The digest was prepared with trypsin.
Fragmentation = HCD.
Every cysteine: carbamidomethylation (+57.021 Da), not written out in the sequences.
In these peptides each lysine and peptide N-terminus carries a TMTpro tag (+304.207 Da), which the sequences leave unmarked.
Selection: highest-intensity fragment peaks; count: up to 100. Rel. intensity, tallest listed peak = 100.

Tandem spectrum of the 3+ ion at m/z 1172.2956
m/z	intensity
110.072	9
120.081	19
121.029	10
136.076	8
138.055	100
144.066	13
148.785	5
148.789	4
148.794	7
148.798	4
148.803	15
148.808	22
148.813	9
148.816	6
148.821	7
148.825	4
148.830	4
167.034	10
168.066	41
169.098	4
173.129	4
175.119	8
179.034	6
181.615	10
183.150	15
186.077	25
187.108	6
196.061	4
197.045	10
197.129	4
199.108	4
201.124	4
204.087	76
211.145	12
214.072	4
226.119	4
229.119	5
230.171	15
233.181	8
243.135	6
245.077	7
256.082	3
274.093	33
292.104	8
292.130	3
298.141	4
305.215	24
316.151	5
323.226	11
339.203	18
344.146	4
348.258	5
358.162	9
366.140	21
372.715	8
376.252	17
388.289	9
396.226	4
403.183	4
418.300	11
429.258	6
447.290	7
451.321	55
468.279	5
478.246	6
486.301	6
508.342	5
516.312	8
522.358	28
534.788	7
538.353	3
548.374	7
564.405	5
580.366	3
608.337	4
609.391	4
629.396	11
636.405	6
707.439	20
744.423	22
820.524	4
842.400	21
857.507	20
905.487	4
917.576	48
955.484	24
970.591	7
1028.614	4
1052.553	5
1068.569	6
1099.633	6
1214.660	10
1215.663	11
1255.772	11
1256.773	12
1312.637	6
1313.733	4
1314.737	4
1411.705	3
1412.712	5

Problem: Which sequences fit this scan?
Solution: AAS(ph)IDLLEDVFSSLDVEAPLQPLGQAK
Est. probability: 0.99

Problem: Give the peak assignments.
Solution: 120.081 is Imm-F | 298.141 is int EAP | 305.215 is intact tag | 316.151 is int SLD | 339.203 is int PLQ | 344.146 is int EDV | 348.258 is a(1) | 358.162 is int LED | 376.252 is b(1) | 396.226 is int QPLG | 403.183 is int SSLD | 447.290 is b(2) | 451.321 is y(1) | 516.312 is b(3)-H3PO4 | 522.358 is y(2) | 629.396 is b(4)-H3PO4 | 707.439 is y(4) | 744.423 is b(5)-H3PO4 | 820.524 is y(5) | 842.400 is b(5) | 857.507 is b(6)-H3PO4 | 917.576 is y(6) | 955.484 is b(6) | 970.591 is b(7)-H3PO4 | 1028.614 is y(7)-NH3 | 1068.569 is b(7) | 1099.633 is b(8)-H3PO4 | 1214.660 is b(9)-H3PO4 | 1215.663 is b(9)-H3PO4+i | 1255.772 is y(9) | 1256.773 is y(9)+i | 1312.637 is b(9) | 1313.733 is b(10)-H3PO4 | 1314.737 is b(10)-H3PO4+i | 1411.705 is b(10) | 1412.712 is b(10)+i

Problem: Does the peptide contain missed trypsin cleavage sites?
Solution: Zero missed sites.